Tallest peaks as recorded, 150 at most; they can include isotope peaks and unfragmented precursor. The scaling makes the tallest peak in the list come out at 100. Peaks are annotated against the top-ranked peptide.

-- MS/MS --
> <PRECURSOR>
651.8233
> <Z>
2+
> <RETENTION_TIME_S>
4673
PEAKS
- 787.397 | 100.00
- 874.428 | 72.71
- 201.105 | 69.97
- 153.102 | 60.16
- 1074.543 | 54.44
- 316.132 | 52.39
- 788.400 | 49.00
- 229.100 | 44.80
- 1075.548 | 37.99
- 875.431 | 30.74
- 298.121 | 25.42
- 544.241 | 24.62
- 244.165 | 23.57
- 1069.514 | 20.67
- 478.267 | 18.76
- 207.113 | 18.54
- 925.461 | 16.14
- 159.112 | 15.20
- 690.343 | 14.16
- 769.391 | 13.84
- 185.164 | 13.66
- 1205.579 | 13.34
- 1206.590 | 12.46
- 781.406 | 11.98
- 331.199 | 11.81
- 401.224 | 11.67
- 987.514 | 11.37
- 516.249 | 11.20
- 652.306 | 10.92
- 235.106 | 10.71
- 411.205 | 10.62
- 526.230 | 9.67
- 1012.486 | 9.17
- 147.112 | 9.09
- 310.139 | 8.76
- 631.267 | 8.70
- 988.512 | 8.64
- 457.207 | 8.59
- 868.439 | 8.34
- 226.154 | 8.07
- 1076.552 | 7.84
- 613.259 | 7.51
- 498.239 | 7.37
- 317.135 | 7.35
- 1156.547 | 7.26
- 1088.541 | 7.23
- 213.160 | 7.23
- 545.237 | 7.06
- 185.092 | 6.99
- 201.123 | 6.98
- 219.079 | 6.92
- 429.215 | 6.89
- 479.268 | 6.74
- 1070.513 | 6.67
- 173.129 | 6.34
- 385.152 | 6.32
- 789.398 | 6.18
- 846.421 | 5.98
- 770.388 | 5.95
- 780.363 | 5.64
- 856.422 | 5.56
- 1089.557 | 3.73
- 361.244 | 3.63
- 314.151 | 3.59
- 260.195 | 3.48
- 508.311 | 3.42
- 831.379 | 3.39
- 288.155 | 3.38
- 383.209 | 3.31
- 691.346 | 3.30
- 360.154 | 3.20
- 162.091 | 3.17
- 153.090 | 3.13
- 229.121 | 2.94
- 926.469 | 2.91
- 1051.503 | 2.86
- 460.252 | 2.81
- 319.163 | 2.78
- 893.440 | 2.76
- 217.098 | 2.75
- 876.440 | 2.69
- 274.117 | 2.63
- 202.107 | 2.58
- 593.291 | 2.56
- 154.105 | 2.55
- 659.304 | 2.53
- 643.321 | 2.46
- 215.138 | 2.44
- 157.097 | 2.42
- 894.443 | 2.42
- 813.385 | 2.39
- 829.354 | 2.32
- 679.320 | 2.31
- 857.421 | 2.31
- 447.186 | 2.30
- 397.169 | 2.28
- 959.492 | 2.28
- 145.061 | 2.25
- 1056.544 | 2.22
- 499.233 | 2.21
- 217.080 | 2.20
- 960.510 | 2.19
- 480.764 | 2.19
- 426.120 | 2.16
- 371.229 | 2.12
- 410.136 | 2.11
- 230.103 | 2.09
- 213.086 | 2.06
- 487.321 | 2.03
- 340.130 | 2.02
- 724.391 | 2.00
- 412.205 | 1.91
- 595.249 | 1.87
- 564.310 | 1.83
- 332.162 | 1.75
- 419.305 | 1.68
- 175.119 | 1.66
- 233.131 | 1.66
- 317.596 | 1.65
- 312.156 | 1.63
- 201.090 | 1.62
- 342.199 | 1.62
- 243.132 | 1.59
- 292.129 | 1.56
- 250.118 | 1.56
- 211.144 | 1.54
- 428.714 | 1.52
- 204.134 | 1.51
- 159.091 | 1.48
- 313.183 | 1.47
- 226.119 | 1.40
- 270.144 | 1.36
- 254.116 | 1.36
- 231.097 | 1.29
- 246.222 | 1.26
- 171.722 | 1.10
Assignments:
y1	147.11
internal SP-CO	157.10
internal SI-CO	173.13
internal SP	185.09
a2	201.11
internal SI	201.12
a2 iso1	202.11
internal FS-CO	207.11
internal PD	213.09
internal FS-H2O	217.10
internal MS	219.08
y2-H2O	226.15
b2	229.10
b2 iso1	230.10
internal FS	235.11
y2	244.17
internal SIS-H2O	270.14
internal SIS	288.16
b3-H2O	298.12
internal PPD	310.14
y3-H2O	313.18
internal MSI-H2O	314.15
b3	316.13
b3 iso1	317.14
y3	331.20
internal MSI	332.16
internal PDF	360.15
internal SPPD	397.17
a4	401.22
b4-H2O	411.21
b4-H2O iso1	412.21
y8-H2O++	428.71
b4	429.22
internal PDFS	447.19
internal PPDF	457.21
y4-H2O	460.25
y4	478.27
y4 iso1	479.27
b5-H2O	498.24
b5	516.25
internal PPDFS	544.24
y5	593.29
y6	690.34
y6 iso1	691.35
y7-H2O	769.39
y7-H2O iso1	770.39
y7	787.40
y7 iso1	788.40
y7 iso2	789.40
y8-H2O	856.42
y8-H2O iso1	857.42
y8	874.43
y8 iso1	875.43
y8 iso2	876.44
y9	987.51
y9 iso1	988.51
y10	1074.54
y10 iso1	1075.55
y10 iso2	1076.55
y11	1205.58
y11 iso1	1206.59
Putative IDs:
* PMSISPPDFSPK: 99%
Calculated mass: 1301.6326 Da; Precursor mass error: -0.4 ppm; Explained intensity: 71%; Bond coverage: 11 of 11; Species: Rattus norvegicus; Neutral mass: 1301.632 Da

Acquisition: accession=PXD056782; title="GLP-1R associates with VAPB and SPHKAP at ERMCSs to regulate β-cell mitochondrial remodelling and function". Derived from Rattus norvegicus. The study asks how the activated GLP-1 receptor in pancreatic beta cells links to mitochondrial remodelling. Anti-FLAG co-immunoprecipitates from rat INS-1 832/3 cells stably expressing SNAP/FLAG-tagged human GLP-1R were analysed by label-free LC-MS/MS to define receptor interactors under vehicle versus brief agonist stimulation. Recorded for this sample: material: beta cell line (insulinoma cells); extract: anti-FLAG co-immunoprecipitate, on-bead tryptic digest. Proteolysis was carried out with trypsin. Spectra were acquired by HCD fragmentation; the instrument was Q Exactive.